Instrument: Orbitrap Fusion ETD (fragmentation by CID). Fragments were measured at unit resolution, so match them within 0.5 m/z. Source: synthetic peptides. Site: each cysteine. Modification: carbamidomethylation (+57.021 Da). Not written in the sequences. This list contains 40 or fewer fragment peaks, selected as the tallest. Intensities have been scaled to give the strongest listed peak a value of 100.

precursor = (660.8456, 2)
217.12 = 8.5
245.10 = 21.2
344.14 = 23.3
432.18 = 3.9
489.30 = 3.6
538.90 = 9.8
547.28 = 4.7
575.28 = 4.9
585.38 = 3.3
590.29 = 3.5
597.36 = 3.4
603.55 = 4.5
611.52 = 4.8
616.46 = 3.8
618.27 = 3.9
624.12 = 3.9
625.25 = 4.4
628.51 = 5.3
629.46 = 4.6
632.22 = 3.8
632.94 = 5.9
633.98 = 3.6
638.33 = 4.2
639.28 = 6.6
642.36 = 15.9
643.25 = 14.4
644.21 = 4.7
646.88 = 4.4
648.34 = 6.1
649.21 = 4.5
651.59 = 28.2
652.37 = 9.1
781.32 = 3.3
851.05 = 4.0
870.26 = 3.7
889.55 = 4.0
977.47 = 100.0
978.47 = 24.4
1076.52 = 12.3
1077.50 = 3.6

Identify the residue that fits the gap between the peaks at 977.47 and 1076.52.
The observed gap, 99.05, agrees with the residue mass of valine (V), 99.07.

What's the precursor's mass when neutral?
Neutral mass: 1319.677 Da; formula: (m/z − 1.00728) × 2.

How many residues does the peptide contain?
Number of residues: 12.

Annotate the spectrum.
217.12 is a2; 245.10 is b2; 344.14 is b3; 432.18 is y4; 489.30 is y9++; 538.90 is y10++; 547.28 is y5; 651.59 is parent-H2O++; 781.32 is y7; 889.55 is b8; 977.47 is y9; 978.47 is y9 M+1; 1076.52 is y10; 1077.50 is b10

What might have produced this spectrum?
PFVPVAYDTSPK
Probability: 99%